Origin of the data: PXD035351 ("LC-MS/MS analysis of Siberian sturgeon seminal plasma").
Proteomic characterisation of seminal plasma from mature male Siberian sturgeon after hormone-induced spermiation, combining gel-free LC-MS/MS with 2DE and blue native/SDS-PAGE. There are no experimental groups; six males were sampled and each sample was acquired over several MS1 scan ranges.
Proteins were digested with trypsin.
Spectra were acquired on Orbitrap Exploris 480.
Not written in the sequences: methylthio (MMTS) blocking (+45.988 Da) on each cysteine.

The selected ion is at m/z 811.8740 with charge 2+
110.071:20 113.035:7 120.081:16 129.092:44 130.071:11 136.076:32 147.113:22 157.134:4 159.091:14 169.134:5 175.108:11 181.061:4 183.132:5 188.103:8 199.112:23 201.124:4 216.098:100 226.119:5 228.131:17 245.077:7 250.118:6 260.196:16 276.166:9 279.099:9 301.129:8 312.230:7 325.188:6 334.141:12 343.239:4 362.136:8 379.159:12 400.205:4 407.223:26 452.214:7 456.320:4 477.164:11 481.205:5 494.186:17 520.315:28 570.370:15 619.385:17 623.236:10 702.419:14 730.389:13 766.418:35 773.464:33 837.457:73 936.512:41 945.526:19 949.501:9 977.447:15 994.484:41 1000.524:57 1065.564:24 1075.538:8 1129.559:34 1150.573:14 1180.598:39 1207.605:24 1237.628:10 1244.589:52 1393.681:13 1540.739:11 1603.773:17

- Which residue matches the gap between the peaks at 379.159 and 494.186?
  Observed difference: 115.027. Matching residue: aspartate (D). Residue mass: 115.027.

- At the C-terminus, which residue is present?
  Lysine, K.

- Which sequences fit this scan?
  TNYDEYAMMLMLK (90%)

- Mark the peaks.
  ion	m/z
y1	147.113
y2	260.196
y6	766.418
y9	1129.559
y10	1244.589
b2	216.098
b3	379.159
b4	494.186
b5	623.236
b3-NH3	362.136
b4-NH3	477.164
a2	188.103
immonium Y	136.076
Another precursor seems to contribute: INWGGVGGIDSIM[+15.9949]ASK (2+, m/z 810.91): y4 452.214, y10 994.484, y12 1150.573, y13 1207.605, y14 1393.681